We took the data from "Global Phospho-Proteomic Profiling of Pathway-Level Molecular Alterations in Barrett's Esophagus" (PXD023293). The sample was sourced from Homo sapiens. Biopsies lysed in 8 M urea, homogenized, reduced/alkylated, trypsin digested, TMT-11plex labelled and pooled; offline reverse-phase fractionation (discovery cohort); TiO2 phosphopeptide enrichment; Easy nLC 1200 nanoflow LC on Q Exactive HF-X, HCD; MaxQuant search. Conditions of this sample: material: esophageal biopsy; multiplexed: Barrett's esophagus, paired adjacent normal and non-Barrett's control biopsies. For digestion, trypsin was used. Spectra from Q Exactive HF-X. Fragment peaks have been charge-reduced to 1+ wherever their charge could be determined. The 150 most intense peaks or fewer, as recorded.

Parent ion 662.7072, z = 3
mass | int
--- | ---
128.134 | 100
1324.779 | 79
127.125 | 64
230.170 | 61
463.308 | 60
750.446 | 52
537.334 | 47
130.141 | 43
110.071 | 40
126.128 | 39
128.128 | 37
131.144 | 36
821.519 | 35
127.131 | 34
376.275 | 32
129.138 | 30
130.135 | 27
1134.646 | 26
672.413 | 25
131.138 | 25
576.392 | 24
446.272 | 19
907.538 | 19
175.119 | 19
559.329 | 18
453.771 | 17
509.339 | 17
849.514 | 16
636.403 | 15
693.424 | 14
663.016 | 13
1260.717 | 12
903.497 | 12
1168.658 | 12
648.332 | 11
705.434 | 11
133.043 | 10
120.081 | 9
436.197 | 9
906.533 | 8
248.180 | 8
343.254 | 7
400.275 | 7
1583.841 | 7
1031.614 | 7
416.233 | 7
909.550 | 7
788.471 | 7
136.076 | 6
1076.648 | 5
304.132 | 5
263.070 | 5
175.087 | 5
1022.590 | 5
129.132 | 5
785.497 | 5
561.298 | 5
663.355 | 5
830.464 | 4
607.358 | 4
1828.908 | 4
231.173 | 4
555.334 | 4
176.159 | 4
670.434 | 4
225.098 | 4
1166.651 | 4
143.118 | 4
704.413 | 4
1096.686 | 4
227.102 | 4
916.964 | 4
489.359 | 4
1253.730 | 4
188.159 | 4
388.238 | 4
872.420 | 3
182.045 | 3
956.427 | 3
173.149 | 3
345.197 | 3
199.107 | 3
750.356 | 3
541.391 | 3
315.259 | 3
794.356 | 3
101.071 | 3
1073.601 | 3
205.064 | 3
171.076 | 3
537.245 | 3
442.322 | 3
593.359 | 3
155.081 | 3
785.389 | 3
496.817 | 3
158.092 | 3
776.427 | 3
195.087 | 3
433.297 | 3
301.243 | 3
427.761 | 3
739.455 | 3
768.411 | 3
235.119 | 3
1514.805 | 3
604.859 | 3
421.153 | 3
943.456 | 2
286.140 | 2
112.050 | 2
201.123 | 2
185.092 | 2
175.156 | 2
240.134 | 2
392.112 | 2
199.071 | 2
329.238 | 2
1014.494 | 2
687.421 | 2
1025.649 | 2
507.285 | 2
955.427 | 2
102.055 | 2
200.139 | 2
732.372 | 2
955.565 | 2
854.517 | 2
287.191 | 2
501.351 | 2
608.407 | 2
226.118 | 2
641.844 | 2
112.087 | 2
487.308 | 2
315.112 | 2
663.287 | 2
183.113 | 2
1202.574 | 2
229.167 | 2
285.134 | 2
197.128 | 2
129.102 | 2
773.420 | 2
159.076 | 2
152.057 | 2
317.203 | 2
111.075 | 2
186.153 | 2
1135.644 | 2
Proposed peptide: [TMT6plex]-LGHVGGVGIDM[Oxidation]EISK[TMT6plex] [99%]
PTMs: a TMT 6/10/11-plex tag on the N-terminus, oxidation on M11 and a TMT 6/10/11-plex tag on K15; Precursor error: -1.2 ppm; Intensity explained: 63%; Cleavages seen: 13 of 14; Precursor neutral mass: 1985.100 Da; Cleavage: one end was not made by the enzyme; Order not shown by the fragments: I9-D10
Labelled peaks:
* 102.055 = imm E
* 110.071 = imm H
* 111.075 = imm H isotope
* 126.128 = reporter
* 127.125 = reporter
* 127.131 = reporter
* 128.128 = reporter
* 128.134 = reporter
* 129.132 = reporter
* 129.138 = reporter
* 130.135 = reporter
* 130.141 = reporter
* 131.138 = reporter
* 131.144 = reporter
* 230.170 = whole tag
* 231.173 = whole tag isotope
* 286.140 = int(GID)
* 315.259 = a1
* 343.254 = b1
* 376.275 = y1
* 392.112 = int(DM[Oxidation]E)
* 400.275 = b2
* 453.771 = b8 2+
* 463.308 = y2
* 509.339 = a3
* 537.334 = b3
* 576.392 = y3
* 608.407 = a4
* 636.403 = b4
* 687.421 = y4-H2O
* 693.424 = b5
* 705.434 = y4
* 750.446 = b6
* 788.471 = y5-CH4SO
* 821.519 = a7
* 849.514 = b7
* 903.497 = y6-CH4SO
* 906.533 = b8
* 1073.601 = y8-CH4SO
* 1134.646 = b10
* 1135.644 = b10 isotope